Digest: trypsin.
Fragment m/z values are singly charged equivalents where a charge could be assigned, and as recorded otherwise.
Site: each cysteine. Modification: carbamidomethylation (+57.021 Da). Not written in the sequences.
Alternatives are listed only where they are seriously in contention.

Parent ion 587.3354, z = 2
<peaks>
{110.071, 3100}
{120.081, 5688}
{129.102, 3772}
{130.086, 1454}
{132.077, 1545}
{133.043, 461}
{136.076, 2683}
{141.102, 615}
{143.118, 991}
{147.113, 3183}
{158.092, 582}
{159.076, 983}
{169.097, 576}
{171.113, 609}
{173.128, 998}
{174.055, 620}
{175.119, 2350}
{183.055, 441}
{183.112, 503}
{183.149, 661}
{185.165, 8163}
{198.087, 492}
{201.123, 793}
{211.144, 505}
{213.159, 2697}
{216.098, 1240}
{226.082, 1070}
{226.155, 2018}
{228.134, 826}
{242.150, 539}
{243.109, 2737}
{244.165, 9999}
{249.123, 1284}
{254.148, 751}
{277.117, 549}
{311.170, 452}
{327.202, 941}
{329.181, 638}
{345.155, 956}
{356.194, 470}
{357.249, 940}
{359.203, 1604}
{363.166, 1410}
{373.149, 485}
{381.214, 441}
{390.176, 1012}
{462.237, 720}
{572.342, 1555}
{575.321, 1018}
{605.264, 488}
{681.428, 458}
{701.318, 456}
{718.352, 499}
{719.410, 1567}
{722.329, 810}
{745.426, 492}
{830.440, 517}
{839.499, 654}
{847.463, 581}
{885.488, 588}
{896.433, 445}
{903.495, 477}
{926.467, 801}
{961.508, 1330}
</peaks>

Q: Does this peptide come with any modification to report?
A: No, none to report.

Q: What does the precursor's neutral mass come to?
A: 1172.656 Da; that is (m/z − 1.00728) times 2.

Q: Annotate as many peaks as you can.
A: 147.113 = y(1) +K, 244.165 = y(2) +P, 357.249 = y(3) +I, 572.342 = y(5) +SQ, 719.410 = y(6) +F, 847.463 = y(7) +Q, 961.508 = y(8) +N, 213.159 = b(2) +VL, 327.202 = b(3) +N, 129.102 = y(1)-H2O, 130.086 = y(1)-NH3, 226.155 = y(2)-H2O, 830.440 = y(7)-NH3, 185.165 = a(2), 183.149 = int. IP-CO, 198.087 = int. SQ-H2O, 211.144 = int. IP, 216.098 = int. SQ, 228.134 = int. LN, 242.150 = int. QI, 243.109 = int. NQ, 311.170 = int. SQI-H2O, 329.181 = int. SQI, 345.155 = int. QFS-H2O, 356.194 = int. LNQ, 363.166 = int. QFS, 390.176 = int. NQF, 120.081 = immonium F

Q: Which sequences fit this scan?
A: VLNQFSQIPK
Est. probability: 0.99